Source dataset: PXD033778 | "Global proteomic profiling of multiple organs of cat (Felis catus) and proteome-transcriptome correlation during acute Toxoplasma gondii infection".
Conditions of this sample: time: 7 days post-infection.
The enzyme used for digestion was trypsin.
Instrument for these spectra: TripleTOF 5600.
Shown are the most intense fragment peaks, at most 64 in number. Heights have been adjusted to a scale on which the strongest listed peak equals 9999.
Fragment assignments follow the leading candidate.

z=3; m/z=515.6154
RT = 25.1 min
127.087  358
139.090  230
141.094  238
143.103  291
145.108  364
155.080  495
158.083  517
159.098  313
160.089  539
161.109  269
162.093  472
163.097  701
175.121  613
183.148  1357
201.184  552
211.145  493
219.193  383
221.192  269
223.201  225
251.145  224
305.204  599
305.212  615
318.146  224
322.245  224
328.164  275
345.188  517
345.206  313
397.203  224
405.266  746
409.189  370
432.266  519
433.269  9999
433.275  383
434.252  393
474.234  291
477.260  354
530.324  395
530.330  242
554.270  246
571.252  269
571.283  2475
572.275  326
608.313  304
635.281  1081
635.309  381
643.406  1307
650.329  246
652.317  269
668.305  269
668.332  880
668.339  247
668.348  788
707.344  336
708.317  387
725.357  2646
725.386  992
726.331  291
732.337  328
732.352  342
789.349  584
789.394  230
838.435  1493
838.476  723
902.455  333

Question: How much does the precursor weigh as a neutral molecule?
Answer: 1543.824 Da, i.e. (m/z − 1.00728) × 3.

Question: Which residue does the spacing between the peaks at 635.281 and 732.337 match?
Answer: Taking the difference yields 97.056, in agreement with proline (P), residue mass 97.053.

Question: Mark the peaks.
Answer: 175.12 y1 +R, 409.19 y3 +SM(ox), 635.28 y5 +PE, 318.15 y5^2, 732.34 y6 +P, 789.35 y7 +G, 902.46 y8 +L, 433.27 b1 +(itraq8)-Q, 530.32 b2 +P, 643.41 b3 +L, 345.19 y3-CH4SO, 474.23 y4-CH4SO, 571.28 y5-CH4SO, 668.34 y6-CH4SO, 725.36 y7-CH4SO, 305.21 cleaved tag

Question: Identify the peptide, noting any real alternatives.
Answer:
* (itraq8)-QPLLGPPESM(ox)R, 99%

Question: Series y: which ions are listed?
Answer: y1, y3, y5, y6, y7 and y8.

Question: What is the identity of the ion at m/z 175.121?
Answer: The ion at m/z 175.121 is y1, corresponding to the last residue (R), charge 1+.